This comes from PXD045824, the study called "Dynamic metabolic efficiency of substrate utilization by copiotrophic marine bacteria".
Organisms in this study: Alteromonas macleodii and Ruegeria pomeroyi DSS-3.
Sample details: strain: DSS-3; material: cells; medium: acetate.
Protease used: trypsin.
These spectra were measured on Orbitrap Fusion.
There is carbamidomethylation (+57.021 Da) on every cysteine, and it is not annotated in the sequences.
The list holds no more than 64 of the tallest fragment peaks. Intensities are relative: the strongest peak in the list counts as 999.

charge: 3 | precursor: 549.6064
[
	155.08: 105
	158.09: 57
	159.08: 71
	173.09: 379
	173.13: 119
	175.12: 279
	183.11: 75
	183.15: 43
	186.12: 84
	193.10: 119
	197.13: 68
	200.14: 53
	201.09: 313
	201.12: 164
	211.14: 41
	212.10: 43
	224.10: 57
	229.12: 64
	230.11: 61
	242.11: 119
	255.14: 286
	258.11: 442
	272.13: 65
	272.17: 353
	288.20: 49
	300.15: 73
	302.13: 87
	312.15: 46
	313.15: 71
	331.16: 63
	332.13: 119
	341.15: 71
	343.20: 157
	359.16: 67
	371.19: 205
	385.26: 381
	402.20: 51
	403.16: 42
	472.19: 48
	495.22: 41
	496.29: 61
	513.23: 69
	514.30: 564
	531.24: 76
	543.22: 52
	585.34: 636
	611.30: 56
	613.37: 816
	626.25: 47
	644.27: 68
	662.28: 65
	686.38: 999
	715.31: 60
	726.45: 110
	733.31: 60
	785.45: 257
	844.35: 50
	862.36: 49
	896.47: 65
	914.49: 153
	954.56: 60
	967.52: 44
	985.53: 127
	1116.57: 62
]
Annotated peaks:
* 175.12 = y1
* 272.17 = y2
* 385.26 = y3
* 514.30 = y4
* 585.34 = y5
* 686.38 = y6
* 785.45 = y7
* 914.49 = y8
* 985.53 = y9
* 1116.57 = y10
* 173.09 = b2
* 331.16 = b4
* 402.20 = b5
* 531.24 = b6
* 662.28 = b7
* 733.31 = b8
* 862.36 = b9
* 158.09 = y1-NH3
* 255.14 = y2-NH3
* 496.29 = y4-H2O
* 896.47 = y8-H2O
* 967.52 = y9-H2O
* 155.08 = b2-H2O
* 242.11 = b3-H2O
* 313.15 = b4-H2O
* 513.23 = b6-H2O
* 644.27 = b7-H2O
* 715.31 = b8-H2O
* 844.35 = b9-H2O
* 159.08 = internal SA
* 173.13 = internal VT-CO
* 183.11 = internal VT-H2O
* 183.15 = internal IP-CO
* 201.09 = internal AE
* 201.12 = internal VT
* 211.14 = internal IP
* 212.10 = internal SAA-H2O
* 229.12 = internal EV
* 230.11 = internal SAA
* 300.15 = internal AEV
* 302.13 = internal TAE
* 332.13 = internal AEM
* 359.16 = internal SAAE
Proposed sequence: ATSAAEMAEVTAEIPR (prob. 99%)
Modifications: none
Chemical formula: C68H115N19O26S
Intensity explained: 72%
Cleavages seen: 13 of 15
From protein: Nucleotidyltransferase/CBS/cyclic nucleotide-binding domain protein (SPO1809, Q5LSF9)
Protein's organism: Ruegeria pomeroyi